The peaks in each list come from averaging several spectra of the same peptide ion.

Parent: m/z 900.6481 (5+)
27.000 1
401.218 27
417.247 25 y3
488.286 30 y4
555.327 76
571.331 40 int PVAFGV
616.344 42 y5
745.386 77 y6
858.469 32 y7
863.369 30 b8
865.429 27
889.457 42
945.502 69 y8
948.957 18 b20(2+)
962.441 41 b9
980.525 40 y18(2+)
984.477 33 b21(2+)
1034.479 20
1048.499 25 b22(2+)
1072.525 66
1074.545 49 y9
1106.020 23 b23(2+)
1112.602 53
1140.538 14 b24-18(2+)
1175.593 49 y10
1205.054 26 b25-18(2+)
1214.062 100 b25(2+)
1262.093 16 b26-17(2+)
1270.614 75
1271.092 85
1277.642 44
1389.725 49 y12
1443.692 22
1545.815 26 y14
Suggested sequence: GGTAHFEYVAGGASNGLAHVAQDSEIPVAFGVLTTESIEQAIER
Probability correct: 90%
Mods: none | Elemental formula: C197H304N54O67 | Theoretical neutral mass: 4498.2041 Da | Intensity explained: 61% | Cleavages seen: 18 of 43 | From protein: 6,7-dimethyl-8-ribityllumazine synthase (ribE, P61714) | Position in protein: 85-128

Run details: Taxonomy: Escherichia coli. Fragmentation = HCD.